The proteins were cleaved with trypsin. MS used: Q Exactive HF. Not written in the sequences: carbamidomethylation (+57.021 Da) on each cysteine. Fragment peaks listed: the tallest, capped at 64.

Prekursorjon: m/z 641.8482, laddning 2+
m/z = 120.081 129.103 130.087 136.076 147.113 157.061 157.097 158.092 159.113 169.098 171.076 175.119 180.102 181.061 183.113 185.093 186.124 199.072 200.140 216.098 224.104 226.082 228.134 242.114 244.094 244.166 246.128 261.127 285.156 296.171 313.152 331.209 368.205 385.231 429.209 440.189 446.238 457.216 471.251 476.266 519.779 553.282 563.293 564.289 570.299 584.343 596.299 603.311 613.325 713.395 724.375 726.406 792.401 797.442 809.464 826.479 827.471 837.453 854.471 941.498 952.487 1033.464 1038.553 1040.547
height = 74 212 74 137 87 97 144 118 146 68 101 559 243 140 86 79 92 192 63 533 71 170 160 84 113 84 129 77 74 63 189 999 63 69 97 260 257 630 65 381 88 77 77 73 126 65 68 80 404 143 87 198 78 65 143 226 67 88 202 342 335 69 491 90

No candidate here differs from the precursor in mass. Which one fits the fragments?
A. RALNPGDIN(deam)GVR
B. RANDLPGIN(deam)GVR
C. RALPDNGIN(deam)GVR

Choice B, RANDLPGIN(deam)GVR. Number of matched b and y ions: 6 for A, 11 for B and 6 for C.

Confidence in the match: 99%
Fragment annotation: 129.103 internal GV-CO, 157.097 internal GV, 158.092 y1-NH3, 175.119 y1, 331.209 y3, 429.209 y4-NH3, 440.189 b4-NH3, 446.238 y4, 457.216 b4, 570.299 b5, 713.395 y7, 724.375 b7, 809.464 a8, 826.479 y8, 837.453 b8, 941.498 y9, 952.487 b9